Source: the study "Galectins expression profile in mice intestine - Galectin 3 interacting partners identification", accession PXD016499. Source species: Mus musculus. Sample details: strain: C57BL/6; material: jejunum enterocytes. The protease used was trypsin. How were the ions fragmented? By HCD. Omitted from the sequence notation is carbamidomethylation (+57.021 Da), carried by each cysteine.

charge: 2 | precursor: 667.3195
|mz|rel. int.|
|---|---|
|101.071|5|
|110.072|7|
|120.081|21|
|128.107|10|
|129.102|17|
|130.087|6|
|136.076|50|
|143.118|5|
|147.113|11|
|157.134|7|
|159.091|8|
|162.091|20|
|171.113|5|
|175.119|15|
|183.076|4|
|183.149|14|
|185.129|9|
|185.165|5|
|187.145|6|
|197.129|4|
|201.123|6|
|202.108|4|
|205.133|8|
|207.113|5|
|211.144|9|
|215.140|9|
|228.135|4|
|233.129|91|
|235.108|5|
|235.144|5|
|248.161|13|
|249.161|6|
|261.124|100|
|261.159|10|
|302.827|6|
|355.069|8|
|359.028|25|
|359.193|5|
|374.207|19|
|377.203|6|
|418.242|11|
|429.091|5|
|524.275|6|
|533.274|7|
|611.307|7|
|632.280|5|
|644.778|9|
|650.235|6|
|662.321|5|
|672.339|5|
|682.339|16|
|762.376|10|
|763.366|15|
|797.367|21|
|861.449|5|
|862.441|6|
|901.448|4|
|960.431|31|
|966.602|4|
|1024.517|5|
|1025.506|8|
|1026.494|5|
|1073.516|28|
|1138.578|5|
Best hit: (+26)-YALYDASFETK - strong
Modifications: an acetaldehyde adduct on the N-terminus
Intensity explained: 62%
Cleavages seen: 9 of 10
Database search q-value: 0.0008
Protein match: Destrin (Dstn, Q9R0P5)
Protein positions: 82-92
Organism: Mus musculus
Fragment annotation: imm F at 120.081; y(1)-18 at 129.102; y(1)-17 at 130.087; imm Y at 136.076; y(1) at 147.113; int AL-28 at 157.134; a(1) at 162.091; int AL at 185.129; int SF-28 at 207.113; a(2) at 233.129; int SF at 235.108; y(2) at 248.161; b(2) at 261.124; y(3)-18 at 359.193; b(3) at 374.207; y(3) at 377.203; y(4) at 524.275; y(5) at 611.307; y(6) at 682.339; y(7) at 797.367; y(8) at 960.431; y(9) at 1073.516